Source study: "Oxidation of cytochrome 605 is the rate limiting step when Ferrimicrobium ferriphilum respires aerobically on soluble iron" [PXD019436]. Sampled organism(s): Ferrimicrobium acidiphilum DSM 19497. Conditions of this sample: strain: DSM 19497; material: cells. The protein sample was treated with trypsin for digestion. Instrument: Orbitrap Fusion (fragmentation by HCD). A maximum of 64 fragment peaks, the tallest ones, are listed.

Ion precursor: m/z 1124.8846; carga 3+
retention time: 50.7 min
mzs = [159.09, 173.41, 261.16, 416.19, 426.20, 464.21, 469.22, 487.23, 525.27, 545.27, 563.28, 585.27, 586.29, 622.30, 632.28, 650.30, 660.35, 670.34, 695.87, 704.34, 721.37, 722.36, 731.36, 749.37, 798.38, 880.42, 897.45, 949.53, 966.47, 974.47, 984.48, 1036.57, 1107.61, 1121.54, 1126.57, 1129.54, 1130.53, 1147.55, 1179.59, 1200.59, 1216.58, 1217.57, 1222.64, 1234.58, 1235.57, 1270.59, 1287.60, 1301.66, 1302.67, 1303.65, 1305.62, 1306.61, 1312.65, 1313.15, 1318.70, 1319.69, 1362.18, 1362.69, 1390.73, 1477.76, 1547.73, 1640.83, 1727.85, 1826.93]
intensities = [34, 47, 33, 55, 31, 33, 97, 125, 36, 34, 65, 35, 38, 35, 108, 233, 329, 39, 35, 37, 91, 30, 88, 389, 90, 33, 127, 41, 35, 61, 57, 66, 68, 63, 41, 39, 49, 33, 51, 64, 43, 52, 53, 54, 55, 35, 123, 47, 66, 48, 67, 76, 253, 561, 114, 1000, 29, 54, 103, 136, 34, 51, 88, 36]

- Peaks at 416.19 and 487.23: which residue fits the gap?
  The difference is 71.04, which corresponds to alanine (A), residue mass 71.04.

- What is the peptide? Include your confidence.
    SAWAAYVPGAFPDNVVSYSAPN[Deamidated]ASTVVFQ[Deamidated]LNK	probable
  SAWAAYVPGAFPDNVVSYSAPN[Deamidated]ASTVVFQLN[Deamidated]K	unlikely

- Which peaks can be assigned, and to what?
  y12+ 1319.69; y25++ M+1 1313.15; b7+ 749.37; y12++ 660.35; y25++ 1312.65; b6+ 650.30; y14+ 1477.76; b5+ 487.23; b6-H2O+ 632.28; y13+ 1390.73; b5-H2O+ 469.22; a7+ 721.37; b7-H2O+ 731.36; y16+ 1727.85; y10+ 1107.61; y9+ 1036.57; y12-NH3+ 1302.67; b12-H2O+ 1200.59; b11+ 1121.54; b10+ 974.47; b4+ 416.19; y26++ M+1 1362.69; y11+ 1222.64; y15+ 1640.83; y25-H2O++ 1303.65; y12-H2O+ 1301.66; y8+ 949.53; y21++ 1126.57; y17+ 1826.93; int(PDNVV) 525.27; a6+ 622.30; y13++ 695.87; int(PGAFPD) 585.27; imm. W 159.09; y2+ 261.16; int(PDNV) 426.20; y26++ 1362.18

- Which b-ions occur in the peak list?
  b4, b5, b6, b7, b10 and b11.